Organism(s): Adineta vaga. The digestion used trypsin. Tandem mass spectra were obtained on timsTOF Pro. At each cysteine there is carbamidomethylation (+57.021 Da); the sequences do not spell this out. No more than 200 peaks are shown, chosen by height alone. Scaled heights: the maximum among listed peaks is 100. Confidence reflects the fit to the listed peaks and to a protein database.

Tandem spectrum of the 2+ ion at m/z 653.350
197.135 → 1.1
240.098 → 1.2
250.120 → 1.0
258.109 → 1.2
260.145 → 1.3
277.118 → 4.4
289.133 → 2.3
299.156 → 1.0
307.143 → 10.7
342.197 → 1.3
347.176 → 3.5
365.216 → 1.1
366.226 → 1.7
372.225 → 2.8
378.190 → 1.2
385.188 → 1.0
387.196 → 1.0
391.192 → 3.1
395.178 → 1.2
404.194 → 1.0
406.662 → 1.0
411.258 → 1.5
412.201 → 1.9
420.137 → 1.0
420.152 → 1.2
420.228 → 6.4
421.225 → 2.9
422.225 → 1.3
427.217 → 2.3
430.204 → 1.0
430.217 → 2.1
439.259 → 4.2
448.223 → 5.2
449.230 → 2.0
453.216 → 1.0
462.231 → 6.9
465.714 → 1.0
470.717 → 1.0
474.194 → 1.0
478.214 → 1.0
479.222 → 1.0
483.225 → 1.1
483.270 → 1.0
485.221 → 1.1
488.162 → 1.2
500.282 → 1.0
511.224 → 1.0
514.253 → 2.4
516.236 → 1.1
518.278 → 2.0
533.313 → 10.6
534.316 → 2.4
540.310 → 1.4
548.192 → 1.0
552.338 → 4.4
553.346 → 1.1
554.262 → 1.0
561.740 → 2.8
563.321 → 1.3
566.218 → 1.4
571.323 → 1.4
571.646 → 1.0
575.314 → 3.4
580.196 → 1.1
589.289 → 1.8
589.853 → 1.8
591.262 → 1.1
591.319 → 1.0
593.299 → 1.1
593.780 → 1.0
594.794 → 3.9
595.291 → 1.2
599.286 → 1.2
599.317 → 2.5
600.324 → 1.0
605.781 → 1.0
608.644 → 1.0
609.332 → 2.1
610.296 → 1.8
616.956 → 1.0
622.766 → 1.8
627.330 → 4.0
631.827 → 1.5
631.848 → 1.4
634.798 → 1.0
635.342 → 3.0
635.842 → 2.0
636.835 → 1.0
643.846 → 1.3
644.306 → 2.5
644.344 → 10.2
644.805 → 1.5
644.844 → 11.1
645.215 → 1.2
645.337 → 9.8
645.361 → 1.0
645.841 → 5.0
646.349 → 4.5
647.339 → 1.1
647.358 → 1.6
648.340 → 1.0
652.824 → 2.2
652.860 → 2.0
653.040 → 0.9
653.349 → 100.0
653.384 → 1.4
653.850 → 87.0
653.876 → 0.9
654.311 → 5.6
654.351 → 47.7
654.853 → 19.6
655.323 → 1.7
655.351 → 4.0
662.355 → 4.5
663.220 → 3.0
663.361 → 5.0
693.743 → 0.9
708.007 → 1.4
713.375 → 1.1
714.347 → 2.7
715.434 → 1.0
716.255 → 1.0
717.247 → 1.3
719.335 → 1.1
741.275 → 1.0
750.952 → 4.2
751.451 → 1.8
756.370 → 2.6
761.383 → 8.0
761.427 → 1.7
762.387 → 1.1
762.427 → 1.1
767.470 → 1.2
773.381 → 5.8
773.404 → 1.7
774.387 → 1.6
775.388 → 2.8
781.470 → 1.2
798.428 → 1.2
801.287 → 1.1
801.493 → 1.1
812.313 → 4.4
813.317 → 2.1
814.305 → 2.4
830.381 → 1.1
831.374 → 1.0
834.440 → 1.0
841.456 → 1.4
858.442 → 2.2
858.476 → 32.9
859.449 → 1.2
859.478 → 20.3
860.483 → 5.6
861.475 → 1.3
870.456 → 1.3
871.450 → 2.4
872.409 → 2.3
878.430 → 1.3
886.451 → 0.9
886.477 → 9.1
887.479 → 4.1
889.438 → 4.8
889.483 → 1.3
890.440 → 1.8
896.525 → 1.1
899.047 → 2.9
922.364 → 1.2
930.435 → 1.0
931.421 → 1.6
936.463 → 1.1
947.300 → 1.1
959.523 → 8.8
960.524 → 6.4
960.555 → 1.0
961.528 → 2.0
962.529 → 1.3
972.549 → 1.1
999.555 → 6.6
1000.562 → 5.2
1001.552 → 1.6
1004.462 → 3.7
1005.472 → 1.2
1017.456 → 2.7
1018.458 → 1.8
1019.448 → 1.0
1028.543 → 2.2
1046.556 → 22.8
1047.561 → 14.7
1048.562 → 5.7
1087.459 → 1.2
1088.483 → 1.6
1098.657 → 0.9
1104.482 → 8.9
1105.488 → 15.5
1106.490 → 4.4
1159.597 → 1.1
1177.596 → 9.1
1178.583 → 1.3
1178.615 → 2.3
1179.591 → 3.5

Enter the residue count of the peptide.
It has 11 residues.

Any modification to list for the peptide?
No, none.

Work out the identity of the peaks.
653.349	p^2
653.850	p^2 iso1
654.351	p^2 iso2
858.476	y7
1046.556	y9
859.478	y7 iso1
654.853	p^2 iso3
1047.561	y9 iso1
307.143	y2
533.313	y4
644.344	b6
886.477	b8
1177.596	y10
959.523	y8
999.555	b9
420.228	y3
960.524	y8 iso1
773.381	b7
1048.562	y9 iso2
860.483	y7 iso2
448.223	b4
1000.562	b9 iso1
662.355	y5
552.338	int PVEIL
439.259	int PVEI
887.479	b8 iso1
347.176	b3
421.225	y7-17^2
534.316	y4 iso1
289.133	y2-18
427.217	int TPVE
1028.543	y9-18
961.528	y8 iso2
449.230	b4 iso1
761.427	y6
774.387	b7 iso1
841.456	y7-17
962.529	y8 iso3
260.145	b2
378.190	b7-18^2
762.427	y6 iso1
1159.597	b10
553.346	int PVEIL iso1
387.196	b7^2
500.282	b9^2

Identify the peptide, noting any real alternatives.
#1 KMSTPVEILCK (confidence 99%)
Likely also present: TVSSTDDSFFAK, 2+, precursor 652.80. Ions: y3 365.216, b6 591.262, y5 599.317, y6 714.347, y9 1017.456, b10 1087.459, y10 1104.482